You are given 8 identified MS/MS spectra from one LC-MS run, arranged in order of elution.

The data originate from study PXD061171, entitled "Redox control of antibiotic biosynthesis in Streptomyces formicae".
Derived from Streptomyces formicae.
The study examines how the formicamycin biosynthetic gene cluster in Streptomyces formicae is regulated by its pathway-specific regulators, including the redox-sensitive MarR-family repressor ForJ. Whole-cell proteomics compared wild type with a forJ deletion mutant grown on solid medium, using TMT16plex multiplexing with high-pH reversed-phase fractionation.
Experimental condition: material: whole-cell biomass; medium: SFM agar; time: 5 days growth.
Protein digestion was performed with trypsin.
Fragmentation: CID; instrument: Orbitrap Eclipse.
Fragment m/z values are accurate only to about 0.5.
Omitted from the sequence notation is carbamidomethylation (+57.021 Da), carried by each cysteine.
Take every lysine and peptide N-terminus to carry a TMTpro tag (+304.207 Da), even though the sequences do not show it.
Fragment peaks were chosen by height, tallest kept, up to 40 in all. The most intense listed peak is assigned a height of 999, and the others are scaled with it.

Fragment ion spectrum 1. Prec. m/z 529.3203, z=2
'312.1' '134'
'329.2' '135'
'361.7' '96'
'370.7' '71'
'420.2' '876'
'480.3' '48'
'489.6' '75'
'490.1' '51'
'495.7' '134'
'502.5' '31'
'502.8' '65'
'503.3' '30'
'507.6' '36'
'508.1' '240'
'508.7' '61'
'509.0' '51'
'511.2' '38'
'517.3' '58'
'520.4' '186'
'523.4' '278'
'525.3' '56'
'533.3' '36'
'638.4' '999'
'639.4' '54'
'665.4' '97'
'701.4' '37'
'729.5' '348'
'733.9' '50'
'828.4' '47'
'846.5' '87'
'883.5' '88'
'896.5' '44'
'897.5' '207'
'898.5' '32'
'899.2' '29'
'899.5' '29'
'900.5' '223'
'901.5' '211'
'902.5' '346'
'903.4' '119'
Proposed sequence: DLPVPGR (prob. 0.98)
PTMs: only the fixed ones; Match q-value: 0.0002; Order taken from the database: P3-V4, P5-G6
Ions assigned:
'312.1' '134' = y3-NH3
'329.2' '135' = y3
'361.7' '96' = ?
'370.7' '71' = ?
'420.2' '876' = b1
'480.3' '48' = ?
'489.6' '75' = ?
'490.1' '51' = ?
'495.7' '134' = ?
'502.5' '31' = ?
'502.8' '65' = ?
'503.3' '30' = ?
'507.6' '36' = ?
'508.1' '240' = ?
'508.7' '61' = ?
'509.0' '51' = ?
'511.2' '38' = ?
'517.3' '58' = ?
'520.4' '186' = parent-H2O^2
'523.4' '278' = ?
'525.3' '56' = y5
'533.3' '36' = b2
'638.4' '999' = y6
'639.4' '54' = y6 13C
'665.4' '97' = ?
'701.4' '37' = a4
'729.5' '348' = b4
'733.9' '50' = ?
'828.4' '47' = ?
'846.5' '87' = ?
'883.5' '88' = b6
'896.5' '44' = ?
'897.5' '207' = ?
'898.5' '32' = ?
'899.2' '29' = ?
'899.5' '29' = ?
'900.5' '223' = ?
'901.5' '211' = ?
'902.5' '346' = ?
'903.4' '119' = ?

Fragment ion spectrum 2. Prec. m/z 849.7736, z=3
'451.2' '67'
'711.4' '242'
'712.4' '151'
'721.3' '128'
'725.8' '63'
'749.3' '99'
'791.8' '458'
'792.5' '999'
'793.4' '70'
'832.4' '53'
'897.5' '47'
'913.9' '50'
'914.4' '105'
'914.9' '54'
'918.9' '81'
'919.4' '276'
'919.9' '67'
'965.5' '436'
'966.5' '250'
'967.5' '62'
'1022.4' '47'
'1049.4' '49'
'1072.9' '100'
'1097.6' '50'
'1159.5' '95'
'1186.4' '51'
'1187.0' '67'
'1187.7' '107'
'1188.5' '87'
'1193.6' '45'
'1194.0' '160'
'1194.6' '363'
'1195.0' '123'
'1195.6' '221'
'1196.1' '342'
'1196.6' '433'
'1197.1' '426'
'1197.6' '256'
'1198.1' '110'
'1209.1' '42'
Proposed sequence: VTTDEDAREELSGEPYK (prob. 0.99)
PTMs: only the fixed ones; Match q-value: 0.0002; Order taken from the database: T2-D4, E5-D6, A7-E10, L11-S12, G13-E14, P15-Y16
Ions assigned:
'451.2' '67' = y1
'711.4' '242' = y3
'712.4' '151' = ?
'721.3' '128' = b4
'725.8' '63' = b10^2
'749.3' '99' = ?
'791.8' '458' = y11^2
'792.5' '999' = ?
'793.4' '70' = ?
'832.4' '53' = b5-H2O
'897.5' '47' = y5
'913.9' '50' = ?
'914.4' '105' = y13^2
'914.9' '54' = ?
'918.9' '81' = ?
'919.4' '276' = b14^2
'919.9' '67' = ?
'965.5' '436' = b6
'966.5' '250' = b6 13C
'967.5' '62' = ?
'1022.4' '47' = ?
'1049.4' '49' = ?
'1072.9' '100' = y16^2
'1097.6' '50' = y7
'1159.5' '95' = ?
'1186.4' '51' = ?
'1187.0' '67' = ?
'1187.7' '107' = ?
'1188.5' '87' = ?
'1193.6' '45' = ?
'1194.0' '160' = ?
'1194.6' '363' = ?
'1195.0' '123' = ?
'1195.6' '221' = ?
'1196.1' '342' = ?
'1196.6' '433' = ?
'1197.1' '426' = ?
'1197.6' '256' = ?
'1198.1' '110' = ?
'1209.1' '42' = ?

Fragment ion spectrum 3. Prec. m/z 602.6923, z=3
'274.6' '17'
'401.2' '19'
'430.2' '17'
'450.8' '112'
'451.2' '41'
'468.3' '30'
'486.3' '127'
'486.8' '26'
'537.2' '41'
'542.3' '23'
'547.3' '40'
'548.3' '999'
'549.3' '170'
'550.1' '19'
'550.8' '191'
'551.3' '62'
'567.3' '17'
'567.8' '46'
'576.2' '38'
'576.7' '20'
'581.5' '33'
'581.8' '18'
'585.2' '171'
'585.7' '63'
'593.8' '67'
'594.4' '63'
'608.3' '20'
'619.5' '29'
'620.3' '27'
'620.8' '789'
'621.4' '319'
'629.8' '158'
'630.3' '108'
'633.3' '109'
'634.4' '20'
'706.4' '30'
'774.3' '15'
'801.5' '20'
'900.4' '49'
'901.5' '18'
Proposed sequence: AASVPAVAESAPK (prob. 0.99)
PTMs: only the fixed ones; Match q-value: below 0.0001; Order taken from the database: A1-V4, P5-A6
Ions assigned:
'274.6' '17' = ?
'401.2' '19' = ?
'430.2' '17' = ?
'450.8' '112' = b7^2
'451.2' '41' = y1
'468.3' '30' = ?
'486.3' '127' = b8^2
'486.8' '26' = ?
'537.2' '41' = ?
'542.3' '23' = ?
'547.3' '40' = ?
'548.3' '999' = y2
'549.3' '170' = y2 13C
'550.1' '19' = ?
'550.8' '191' = b9^2
'551.3' '62' = ?
'567.3' '17' = ?
'567.8' '46' = ?
'576.2' '38' = ?
'576.7' '20' = ?
'581.5' '33' = ?
'581.8' '18' = ?
'585.2' '171' = b10-H2O^2
'585.7' '63' = ?
'593.8' '67' = ?
'594.4' '63' = b10^2
'608.3' '20' = ?
'619.5' '29' = y3
'620.3' '27' = ?
'620.8' '789' = b11-H2O^2
'621.4' '319' = ?
'629.8' '158' = b11^2
'630.3' '108' = ?
'633.3' '109' = b4
'634.4' '20' = b4 13C
'706.4' '30' = y4
'774.3' '15' = ?
'801.5' '20' = b6
'900.4' '49' = b7
'901.5' '18' = b7 13C

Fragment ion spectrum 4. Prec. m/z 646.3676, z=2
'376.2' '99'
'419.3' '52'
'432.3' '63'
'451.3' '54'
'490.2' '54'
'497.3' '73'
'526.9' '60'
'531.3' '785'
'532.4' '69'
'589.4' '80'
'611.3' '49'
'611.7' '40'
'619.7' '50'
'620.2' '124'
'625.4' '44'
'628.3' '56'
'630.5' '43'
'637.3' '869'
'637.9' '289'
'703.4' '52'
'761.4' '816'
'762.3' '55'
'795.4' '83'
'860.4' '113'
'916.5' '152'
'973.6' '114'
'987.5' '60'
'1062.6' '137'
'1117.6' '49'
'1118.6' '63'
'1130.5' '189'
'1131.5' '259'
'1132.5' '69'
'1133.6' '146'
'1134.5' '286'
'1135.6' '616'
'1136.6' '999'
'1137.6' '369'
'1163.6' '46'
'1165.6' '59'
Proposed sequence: ANVGDVLSGR (prob. 0.99)
PTMs: only the fixed ones; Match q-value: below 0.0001; Order taken from the database: G4-D5, S8-G9
Ions assigned:
'376.2' '99' = b1
'419.3' '52' = ?
'432.3' '63' = y4
'451.3' '54' = ?
'490.2' '54' = b2
'497.3' '73' = ?
'526.9' '60' = ?
'531.3' '785' = y5
'532.4' '69' = y5 13C
'589.4' '80' = b3
'611.3' '49' = ?
'611.7' '40' = ?
'619.7' '50' = ?
'620.2' '124' = ?
'625.4' '44' = ?
'628.3' '56' = ?
'630.5' '43' = ?
'637.3' '869' = parent-H2O^2
'637.9' '289' = ?
'703.4' '52' = y7
'761.4' '816' = b5
'762.3' '55' = b5 13C
'795.4' '83' = ?
'860.4' '113' = b6
'916.5' '152' = y9
'973.6' '114' = b7
'987.5' '60' = ?
'1062.6' '137' = ?
'1117.6' '49' = b9
'1118.6' '63' = ?
'1130.5' '189' = ?
'1131.5' '259' = ?
'1132.5' '69' = ?
'1133.6' '146' = ?
'1134.5' '286' = ?
'1135.6' '616' = ?
'1136.6' '999' = ?
'1137.6' '369' = ?
'1163.6' '46' = ?
'1165.6' '59' = ?

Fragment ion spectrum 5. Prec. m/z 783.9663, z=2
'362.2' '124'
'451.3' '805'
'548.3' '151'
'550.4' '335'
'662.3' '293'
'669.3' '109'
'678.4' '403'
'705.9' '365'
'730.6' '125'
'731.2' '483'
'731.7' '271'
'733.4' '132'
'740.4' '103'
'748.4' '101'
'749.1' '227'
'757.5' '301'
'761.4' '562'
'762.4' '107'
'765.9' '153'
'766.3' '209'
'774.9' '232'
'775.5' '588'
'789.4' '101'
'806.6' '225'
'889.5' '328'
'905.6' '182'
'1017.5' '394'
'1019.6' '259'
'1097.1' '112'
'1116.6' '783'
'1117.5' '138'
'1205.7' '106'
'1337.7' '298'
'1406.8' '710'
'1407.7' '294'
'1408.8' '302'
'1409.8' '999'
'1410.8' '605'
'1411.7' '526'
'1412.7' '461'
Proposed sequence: GWNVQQVK (prob. 0.99)
PTMs: only the fixed ones; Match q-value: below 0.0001; Order taken from the database: none
Ions assigned:
'362.2' '124' = b1
'451.3' '805' = y1
'548.3' '151' = b2
'550.4' '335' = y2
'662.3' '293' = b3
'669.3' '109' = ?
'678.4' '403' = y3
'705.9' '365' = ?
'730.6' '125' = ?
'731.2' '483' = ?
'731.7' '271' = ?
'733.4' '132' = a4
'740.4' '103' = ?
'748.4' '101' = ?
'749.1' '227' = ?
'757.5' '301' = ?
'761.4' '562' = b4
'762.4' '107' = b4 13C
'765.9' '153' = ?
'766.3' '209' = ?
'774.9' '232' = parent-H2O^2
'775.5' '588' = ?
'789.4' '101' = y4-NH3
'806.6' '225' = y4
'889.5' '328' = b5
'905.6' '182' = y5
'1017.5' '394' = b6
'1019.6' '259' = y6
'1097.1' '112' = ?
'1116.6' '783' = b7
'1117.5' '138' = b7 13C
'1205.7' '106' = y7
'1337.7' '298' = ?
'1406.8' '710' = ?
'1407.7' '294' = ?
'1408.8' '302' = ?
'1409.8' '999' = ?
'1410.8' '605' = ?
'1411.7' '526' = ?
'1412.7' '461' = ?

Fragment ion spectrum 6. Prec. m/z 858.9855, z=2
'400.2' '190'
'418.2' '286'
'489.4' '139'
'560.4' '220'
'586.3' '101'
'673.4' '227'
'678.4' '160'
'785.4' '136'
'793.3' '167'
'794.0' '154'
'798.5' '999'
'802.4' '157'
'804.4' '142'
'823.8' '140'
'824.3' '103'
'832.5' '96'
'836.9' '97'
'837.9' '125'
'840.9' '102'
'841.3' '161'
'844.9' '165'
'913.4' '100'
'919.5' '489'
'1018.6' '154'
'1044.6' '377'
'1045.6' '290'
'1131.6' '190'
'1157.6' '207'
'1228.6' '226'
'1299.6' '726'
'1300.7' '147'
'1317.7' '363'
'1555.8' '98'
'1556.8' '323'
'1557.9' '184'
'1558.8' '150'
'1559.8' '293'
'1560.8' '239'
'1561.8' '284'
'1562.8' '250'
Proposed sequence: IAALMDVLGEPQR (prob. 0.99)
PTMs: only the fixed ones; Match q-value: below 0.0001; Order taken from the database: G9-E10, P11-R13
Ions assigned:
'400.2' '190' = y3
'418.2' '286' = b1
'489.4' '139' = b2
'560.4' '220' = b3
'586.3' '101' = y5
'673.4' '227' = b4
'678.4' '160' = ?
'785.4' '136' = ?
'793.3' '167' = ?
'794.0' '154' = ?
'798.5' '999' = y7
'802.4' '157' = ?
'804.4' '142' = b5
'823.8' '140' = ?
'824.3' '103' = ?
'832.5' '96' = ?
'836.9' '97' = ?
'837.9' '125' = ?
'840.9' '102' = ?
'841.3' '161' = ?
'844.9' '165' = ?
'913.4' '100' = y8
'919.5' '489' = b6
'1018.6' '154' = b7
'1044.6' '377' = y9
'1045.6' '290' = y9 13C
'1131.6' '190' = b8
'1157.6' '207' = y10
'1228.6' '226' = y11
'1299.6' '726' = y12
'1300.7' '147' = y12 13C
'1317.7' '363' = b10
'1555.8' '98' = ?
'1556.8' '323' = ?
'1557.9' '184' = ?
'1558.8' '150' = ?
'1559.8' '293' = ?
'1560.8' '239' = ?
'1561.8' '284' = ?
'1562.8' '250' = ?

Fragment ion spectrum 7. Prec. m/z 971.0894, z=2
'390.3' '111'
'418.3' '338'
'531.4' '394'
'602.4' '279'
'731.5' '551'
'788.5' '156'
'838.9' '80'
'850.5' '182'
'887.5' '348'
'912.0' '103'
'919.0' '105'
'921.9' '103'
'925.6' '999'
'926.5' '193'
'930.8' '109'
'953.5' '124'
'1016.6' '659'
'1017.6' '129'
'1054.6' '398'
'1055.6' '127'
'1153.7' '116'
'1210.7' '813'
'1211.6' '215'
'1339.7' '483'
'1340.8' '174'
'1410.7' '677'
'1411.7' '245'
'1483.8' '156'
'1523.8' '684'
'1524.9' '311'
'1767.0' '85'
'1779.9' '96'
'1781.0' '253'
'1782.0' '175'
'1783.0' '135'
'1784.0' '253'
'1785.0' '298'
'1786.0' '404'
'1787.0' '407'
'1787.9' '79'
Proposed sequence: LLAEGVEPTGLVGLLR (prob. 0.99)
PTMs: only the fixed ones; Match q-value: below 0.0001; Order taken from the database: P8-V12, G13-L15
Ions assigned:
'390.3' '111' = a1
'418.3' '338' = b1
'531.4' '394' = b2
'602.4' '279' = b3
'731.5' '551' = b4
'788.5' '156' = b5
'838.9' '80' = ?
'850.5' '182' = ?
'887.5' '348' = b6
'912.0' '103' = ?
'919.0' '105' = ?
'921.9' '103' = ?
'925.6' '999' = y9
'926.5' '193' = y9 13C
'930.8' '109' = ?
'953.5' '124' = ?
'1016.6' '659' = b7
'1017.6' '129' = b7 13C
'1054.6' '398' = y10
'1055.6' '127' = y10 13C
'1153.7' '116' = y11
'1210.7' '813' = y12
'1211.6' '215' = y12 13C
'1339.7' '483' = y13
'1340.8' '174' = y13 13C
'1410.7' '677' = y14
'1411.7' '245' = y14 13C
'1483.8' '156' = b12
'1523.8' '684' = y15
'1524.9' '311' = y15 13C
'1767.0' '85' = b15
'1779.9' '96' = ?
'1781.0' '253' = ?
'1782.0' '175' = ?
'1783.0' '135' = ?
'1784.0' '253' = ?
'1785.0' '298' = ?
'1786.0' '404' = ?
'1787.0' '407' = ?
'1787.9' '79' = ?

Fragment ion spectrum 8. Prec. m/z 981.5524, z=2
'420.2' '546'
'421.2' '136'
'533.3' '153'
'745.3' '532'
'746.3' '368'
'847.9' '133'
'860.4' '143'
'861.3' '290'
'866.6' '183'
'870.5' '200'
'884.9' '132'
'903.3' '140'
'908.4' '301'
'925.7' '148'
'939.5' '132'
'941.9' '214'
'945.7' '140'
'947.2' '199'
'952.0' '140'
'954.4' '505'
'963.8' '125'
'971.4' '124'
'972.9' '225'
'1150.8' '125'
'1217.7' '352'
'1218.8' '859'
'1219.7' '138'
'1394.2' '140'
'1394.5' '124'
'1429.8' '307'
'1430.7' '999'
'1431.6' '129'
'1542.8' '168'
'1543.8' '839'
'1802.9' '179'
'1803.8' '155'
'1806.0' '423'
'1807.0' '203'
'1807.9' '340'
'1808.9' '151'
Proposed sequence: DLPDFVTGLVNIAQR (prob. 0.90)
PTMs: only the fixed ones; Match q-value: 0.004; Order taken from the database: P3-D4, F5-V6, G8-R15
Ions assigned:
'420.2' '546' = b1
'421.2' '136' = b1 13C
'533.3' '153' = b2
'745.3' '532' = b4
'746.3' '368' = ?
'847.9' '133' = ?
'860.4' '143' = ?
'861.3' '290' = ?
'866.6' '183' = ?
'870.5' '200' = y8
'884.9' '132' = ?
'903.3' '140' = ?
'908.4' '301' = ?
'925.7' '148' = ?
'939.5' '132' = ?
'941.9' '214' = ?
'945.7' '140' = ?
'947.2' '199' = ?
'952.0' '140' = ?
'954.4' '505' = ?
'963.8' '125' = ?
'971.4' '124' = y9
'972.9' '225' = ?
'1150.8' '125' = ?
'1217.7' '352' = y11
'1218.8' '859' = ?
'1219.7' '138' = ?
'1394.2' '140' = ?
'1394.5' '124' = ?
'1429.8' '307' = y13
'1430.7' '999' = ?
'1431.6' '129' = ?
'1542.8' '168' = y14
'1543.8' '839' = ?
'1802.9' '179' = ?
'1803.8' '155' = ?
'1806.0' '423' = ?
'1807.0' '203' = ?
'1807.9' '340' = ?
'1808.9' '151' = ?